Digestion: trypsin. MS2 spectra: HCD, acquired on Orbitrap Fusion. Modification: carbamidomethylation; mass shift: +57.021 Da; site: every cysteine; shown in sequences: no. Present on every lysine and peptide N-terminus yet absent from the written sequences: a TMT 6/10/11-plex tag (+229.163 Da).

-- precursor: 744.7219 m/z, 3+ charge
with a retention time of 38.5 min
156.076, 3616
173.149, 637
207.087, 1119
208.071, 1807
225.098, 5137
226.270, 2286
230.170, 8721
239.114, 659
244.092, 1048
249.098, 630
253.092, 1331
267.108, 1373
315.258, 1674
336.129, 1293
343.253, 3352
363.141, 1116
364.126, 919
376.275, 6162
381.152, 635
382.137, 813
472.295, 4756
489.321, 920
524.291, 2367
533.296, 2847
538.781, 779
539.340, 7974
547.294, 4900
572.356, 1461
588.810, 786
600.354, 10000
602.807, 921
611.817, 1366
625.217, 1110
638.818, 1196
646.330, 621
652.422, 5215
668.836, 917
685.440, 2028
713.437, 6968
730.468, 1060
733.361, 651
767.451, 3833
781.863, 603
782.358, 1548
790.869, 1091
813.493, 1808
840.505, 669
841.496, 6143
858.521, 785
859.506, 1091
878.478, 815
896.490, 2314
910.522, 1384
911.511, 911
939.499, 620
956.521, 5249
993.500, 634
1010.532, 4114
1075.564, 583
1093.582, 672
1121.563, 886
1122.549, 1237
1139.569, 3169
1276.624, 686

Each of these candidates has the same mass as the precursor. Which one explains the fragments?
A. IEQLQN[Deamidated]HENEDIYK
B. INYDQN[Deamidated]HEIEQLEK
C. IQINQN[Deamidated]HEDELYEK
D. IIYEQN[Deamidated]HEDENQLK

Selected: A, IEQLQN[Deamidated]HENEDIYK. How many b and y ions match? 21 for A, 2 for B, 4 for C and 2 for D.

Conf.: 99%
Peak assignments: y1 376.275, y2 539.340, y3 652.422, y4 767.451, y5 896.490, y6 1010.532, y7 1139.569, y8 1276.624, y8^2 638.818, b1 343.253, b2 472.295, b3 600.354, b4 713.437, b5 841.496, b6 956.521, b7 1093.582, b7^2 547.294, b8^2 611.817, b9^2 668.836, b10^2 733.361, b11^2 790.869, y5-18 878.478, y6-17 993.500, y7-18 1121.563, y7-17 1122.549, b6-17 939.499, b7-18 1075.564, b7-17^2 538.781, b8-18^2 602.807, b11-18^2 781.863, b11-17^2 782.358, a1 315.258, a3 572.356, a4 685.440, internal N[Deamidated]H-28 225.098, internal HE-28 239.114, internal QN[Deamidated] 244.092, internal HE-18 249.098, internal N[Deamidated]H 253.092, internal HE 267.108, internal N[Deamidated]HE-18 364.126, internal QN[Deamidated]H 381.152, internal N[Deamidated]HE 382.137, intact tag 230.170